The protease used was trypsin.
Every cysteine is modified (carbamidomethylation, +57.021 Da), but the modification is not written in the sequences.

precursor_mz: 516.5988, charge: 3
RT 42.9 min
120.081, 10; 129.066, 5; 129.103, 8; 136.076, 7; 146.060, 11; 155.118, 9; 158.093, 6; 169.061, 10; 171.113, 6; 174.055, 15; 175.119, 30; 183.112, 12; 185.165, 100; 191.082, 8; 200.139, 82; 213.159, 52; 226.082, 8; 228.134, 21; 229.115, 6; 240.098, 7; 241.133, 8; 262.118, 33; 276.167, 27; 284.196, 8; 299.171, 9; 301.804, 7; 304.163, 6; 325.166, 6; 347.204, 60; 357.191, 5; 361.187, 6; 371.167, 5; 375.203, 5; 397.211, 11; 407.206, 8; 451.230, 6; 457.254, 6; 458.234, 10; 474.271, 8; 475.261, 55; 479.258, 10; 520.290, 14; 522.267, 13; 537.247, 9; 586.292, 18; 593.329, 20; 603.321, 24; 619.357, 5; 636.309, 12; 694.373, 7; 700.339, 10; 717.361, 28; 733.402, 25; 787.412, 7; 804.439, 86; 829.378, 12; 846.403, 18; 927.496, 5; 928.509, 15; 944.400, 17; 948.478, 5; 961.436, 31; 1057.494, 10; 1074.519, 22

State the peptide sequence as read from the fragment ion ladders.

Precursor m/z = 516.5988, charge = 3+, neutral mass = 1546.775 Da.

y series, read from the C-terminus, starting from water plus a proton (19.018):
y1 175.119: +156.101 = R
y2 276.167: +101.048 = T
y3 347.204: +71.037 = A
y4 475.261: +128.057 = Q
y5 603.321: +128.060 = Q
y6 717.361: +114.040 = N
y7 846.403: +129.042 = E
y8 961.436: +115.033 = D
y9 1074.519: +113.083 = L/I
From the last y ion to the intact peptide (MH+): 473.26 = a gap that this step does not resolve

Starting from a proton (1.007), the b series reads from the N-terminus:
b2 213.159: +212.152 = a gap that could be L/I + V
b3 284.196: +71.037 = A
b4 474.271: +190.075 = W(+3.99)

These steps get as far as [212.152 Da]AW(kyn)LDENQQATR, leaving the gaps open. Mass does not tell L from I, so L stands for either.

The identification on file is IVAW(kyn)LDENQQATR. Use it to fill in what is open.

IV weighs 212.152, for the gap of 212.152.
The whole peptide comes to 1546.774 Da, against 1546.775 measured.

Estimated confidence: high
Marked peaks: y1 = 175.119, y2 = 276.167, y3 = 347.204, y4 = 475.261, y5 = 603.321, y6 = 717.361, y7 = 846.403, y8 = 961.436, y9 = 1074.519, b2 = 213.159, b3 = 284.196, b4 = 474.271, y1-17 = 158.093, y4-18 = 457.254, y4-17 = 458.234, y5-17 = 586.292, y6-17 = 700.339, y7-17 = 829.378, y8-17 = 944.400, y9-17 = 1057.494, a2 = 185.165, int. VA = 171.113, int. AW(kyn) = 262.118, int. W(kyn)L = 304.163, int. VAW(kyn) = 361.187, int. NQQ = 371.167, int. AW(kyn)L = 375.203